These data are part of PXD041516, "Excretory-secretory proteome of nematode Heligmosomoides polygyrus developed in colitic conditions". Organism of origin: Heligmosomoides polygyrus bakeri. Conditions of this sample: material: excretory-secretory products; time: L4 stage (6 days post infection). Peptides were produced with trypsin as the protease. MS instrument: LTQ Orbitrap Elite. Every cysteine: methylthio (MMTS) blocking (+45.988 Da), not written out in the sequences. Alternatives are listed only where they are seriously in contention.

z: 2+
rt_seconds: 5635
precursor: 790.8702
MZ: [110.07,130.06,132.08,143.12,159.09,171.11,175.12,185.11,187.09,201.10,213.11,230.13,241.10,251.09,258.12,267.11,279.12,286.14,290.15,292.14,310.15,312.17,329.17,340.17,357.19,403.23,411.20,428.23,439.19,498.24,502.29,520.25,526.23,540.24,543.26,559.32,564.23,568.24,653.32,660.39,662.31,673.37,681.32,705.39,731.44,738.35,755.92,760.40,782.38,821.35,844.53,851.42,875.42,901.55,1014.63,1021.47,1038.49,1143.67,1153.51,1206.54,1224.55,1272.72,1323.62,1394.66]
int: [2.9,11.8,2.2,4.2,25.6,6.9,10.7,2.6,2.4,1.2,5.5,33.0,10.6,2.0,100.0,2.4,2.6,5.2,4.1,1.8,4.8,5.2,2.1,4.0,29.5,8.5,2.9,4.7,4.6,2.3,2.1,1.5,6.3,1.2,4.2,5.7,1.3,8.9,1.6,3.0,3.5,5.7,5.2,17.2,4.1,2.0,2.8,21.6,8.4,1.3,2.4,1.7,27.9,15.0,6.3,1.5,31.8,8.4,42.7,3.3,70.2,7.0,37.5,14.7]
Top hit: WAVADYDSNGVLDR 99%
Modifications: none; Formula: C69H101N19O24; Calculated mass: 1579.7267 Da; Intensity explained: 72%; Cleavages seen: 12 of 13; Residues whose order the peaks leave open: G10-V11
Fragment annotation: [(159.09, "imm W"), (175.12, "y1"), (230.13, "a2"), (258.12, "b2"), (286.14, "VAD internal"), (290.15, "y2"), (357.19, "b3"), (403.23, "y3"), (428.23, "b4"), (543.26, "b5"), (559.32, "y5"), (662.31, "y12^2"), (673.37, "y6"), (760.40, "y7"), (821.35, "b7"), (875.42, "y8"), (1021.47, "y9-NH3"), (1038.49, "y9"), (1153.51, "y10"), (1206.54, "y11-H2O"), (1224.55, "y11"), (1323.62, "y12"), (1394.66, "y13")]